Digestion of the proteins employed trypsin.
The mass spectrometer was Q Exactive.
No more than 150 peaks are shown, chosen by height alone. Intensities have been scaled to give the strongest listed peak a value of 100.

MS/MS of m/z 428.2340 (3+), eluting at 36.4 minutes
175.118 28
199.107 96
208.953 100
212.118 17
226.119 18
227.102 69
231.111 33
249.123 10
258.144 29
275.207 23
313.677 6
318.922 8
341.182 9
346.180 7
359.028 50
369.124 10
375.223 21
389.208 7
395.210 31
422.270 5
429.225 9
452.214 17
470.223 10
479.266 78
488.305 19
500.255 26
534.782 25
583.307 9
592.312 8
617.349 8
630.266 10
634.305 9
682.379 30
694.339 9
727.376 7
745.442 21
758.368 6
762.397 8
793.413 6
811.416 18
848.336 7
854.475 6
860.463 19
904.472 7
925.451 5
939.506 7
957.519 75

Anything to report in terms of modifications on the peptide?
No modifications to list.

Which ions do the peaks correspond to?
375.223 y3 +VEK, 488.305 y4 +L, 617.349 y5 +E, 745.442 y6 +K, 860.463 y7 +D, 957.519 y8 +P, 479.266 y8²⁺, 592.312 y10²⁺ +PE, 395.210 y10³⁺, 258.144 y2-H2O, 939.506 y8-H2O, 534.782 y9-H2O²⁺, 583.307 y10-H2O²⁺, 341.182 internal PDK, 470.223 internal EPDK, 682.379 internal PDKELV

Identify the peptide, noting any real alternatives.
1. VPEPDKELVEK: confident